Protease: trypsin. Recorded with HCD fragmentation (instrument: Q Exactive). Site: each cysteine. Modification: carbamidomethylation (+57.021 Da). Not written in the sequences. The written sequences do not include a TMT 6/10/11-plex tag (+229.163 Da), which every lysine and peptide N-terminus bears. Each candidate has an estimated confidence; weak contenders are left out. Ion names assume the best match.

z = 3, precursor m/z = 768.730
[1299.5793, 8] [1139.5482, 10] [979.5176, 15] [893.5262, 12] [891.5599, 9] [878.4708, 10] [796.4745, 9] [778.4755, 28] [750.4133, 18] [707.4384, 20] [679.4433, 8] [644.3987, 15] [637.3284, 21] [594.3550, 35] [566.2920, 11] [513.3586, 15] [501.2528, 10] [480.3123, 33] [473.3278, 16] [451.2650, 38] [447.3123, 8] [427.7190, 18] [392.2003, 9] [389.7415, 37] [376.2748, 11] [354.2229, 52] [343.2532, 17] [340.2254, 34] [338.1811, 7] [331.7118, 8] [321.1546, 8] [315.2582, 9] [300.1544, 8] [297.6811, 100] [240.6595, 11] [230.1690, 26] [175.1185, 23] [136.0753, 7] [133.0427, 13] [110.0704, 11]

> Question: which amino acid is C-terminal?
Residue: arginine (R).

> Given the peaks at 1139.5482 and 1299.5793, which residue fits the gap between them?
It works out to 160.0311, which fits cysteine (C) with carbamidomethylation (residue mass 160.0306).

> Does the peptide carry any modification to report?
Negative.

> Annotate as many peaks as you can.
{"y1": 175.12, "y2": 338.18, "y3": 451.27, "y4": 566.29, "y5": 637.33, "y6": 750.41, "y7": 878.47, "y8": 979.52, "y9": 1139.55, "y10": 1299.58, "b1": 343.25, "b2": 480.31, "b2^2+": 240.66, "b3": 594.36, "b3^2+": 297.68, "b4": 707.44, "b4^2+": 354.22, "b5": 778.48, "b5^2+": 389.74, "b6": 891.56, "y2-17": 321.15, "a1": 315.26, "a4": 679.44, "int LAD": 300.15, "imm. H": 110.07, "imm. C(cam)": 133.04, "imm. Y": 136.08, "cleaved tag": 230.17}

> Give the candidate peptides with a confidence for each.
IHNLALNCCTQLADLYR
Estimated confidence: confident

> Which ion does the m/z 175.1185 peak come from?
The peak at m/z 175.1185 belongs to y1, i.e. the last residue (R), charge 1+.

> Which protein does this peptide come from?
Protein transport protein Sec24C (SEC24C, P53992), residues 824 to 840.